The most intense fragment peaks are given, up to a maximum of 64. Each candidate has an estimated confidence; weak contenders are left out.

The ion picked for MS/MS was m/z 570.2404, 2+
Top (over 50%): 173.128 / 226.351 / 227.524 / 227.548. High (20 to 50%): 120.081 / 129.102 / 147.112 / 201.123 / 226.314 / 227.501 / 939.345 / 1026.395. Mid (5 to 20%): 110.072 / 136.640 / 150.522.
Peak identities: 147.112 y1 | 939.345 y7 | 1026.395 y8 | 201.123 b2 | 129.102 y1-H2O | 173.128 a2
ID: LSSYTEC(+45.99)YK 90%
Modifications: methylthio (MMTS) blocking on C7 | Calculated monoisotopic mass: 1138.4675 Da | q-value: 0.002 | Protein match: MAP7 domain-containing protein 3 (MAP7D3, Q8IWC1) | Taxon: Homo sapiens | Measured neutral mass: 1138.466 Da | Order not fixed by the main ion series: S3-Y8

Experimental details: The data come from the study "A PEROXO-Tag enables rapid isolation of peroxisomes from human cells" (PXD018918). Taxonomy: Homo sapiens. Conditions of this sample: strain: HEK293T; material: whole-cell lysate; extract: none (whole-cell digest); pool: Control-PEROXO and HA-PEROXO cells combined, high pH fractionated. The proteins were cleaved with trypsin. These spectra were measured on Q Exactive HF-X.